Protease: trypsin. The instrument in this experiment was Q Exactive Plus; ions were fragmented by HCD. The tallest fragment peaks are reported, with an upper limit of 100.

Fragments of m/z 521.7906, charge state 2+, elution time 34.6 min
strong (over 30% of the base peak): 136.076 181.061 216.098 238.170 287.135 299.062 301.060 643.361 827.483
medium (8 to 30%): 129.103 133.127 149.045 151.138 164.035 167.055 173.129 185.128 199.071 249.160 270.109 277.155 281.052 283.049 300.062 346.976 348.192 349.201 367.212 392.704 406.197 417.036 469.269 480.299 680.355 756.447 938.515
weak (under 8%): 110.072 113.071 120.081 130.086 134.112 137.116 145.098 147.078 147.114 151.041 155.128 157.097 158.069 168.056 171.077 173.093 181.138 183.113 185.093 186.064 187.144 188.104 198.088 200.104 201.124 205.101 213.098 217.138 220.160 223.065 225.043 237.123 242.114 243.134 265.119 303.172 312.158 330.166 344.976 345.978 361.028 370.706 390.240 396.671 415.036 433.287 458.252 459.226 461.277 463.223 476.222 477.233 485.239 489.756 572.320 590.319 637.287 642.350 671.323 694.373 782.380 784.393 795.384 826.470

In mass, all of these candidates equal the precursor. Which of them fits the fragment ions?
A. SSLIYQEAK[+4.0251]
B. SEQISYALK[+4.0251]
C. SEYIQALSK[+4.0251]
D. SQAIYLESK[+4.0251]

D.

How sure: secure
Annotation: 151.138: y1 | 238.170: y2 | 367.212: y3 | 480.299: y4 | 643.361: y5 | 756.447: y6 | 827.483: y7 | 216.098: b2 | 287.135: b3 | 133.127: y1-H2O | 134.112: y1-NH3 | 220.160: y2-H2O | 349.201: y3-H2O | 938.515: y8-NH3 | 469.269: y8-H2O++ | 198.088: b2-H2O | 199.071: b2-NH3 | 270.109: b3-NH3 | 188.104: a2 | 185.128: int(AI) | 200.104: int(QA) | 243.134: int(LE) | 249.160: int(IY-CO) | 277.155: int(IY) | 312.158: int(LES-H2O) | 330.166: int(LES) | 348.192: int(AIY) | 390.240: int(IYL) | 406.197: int(YLE) | 461.277: int(AIYL) | 136.076: imm Y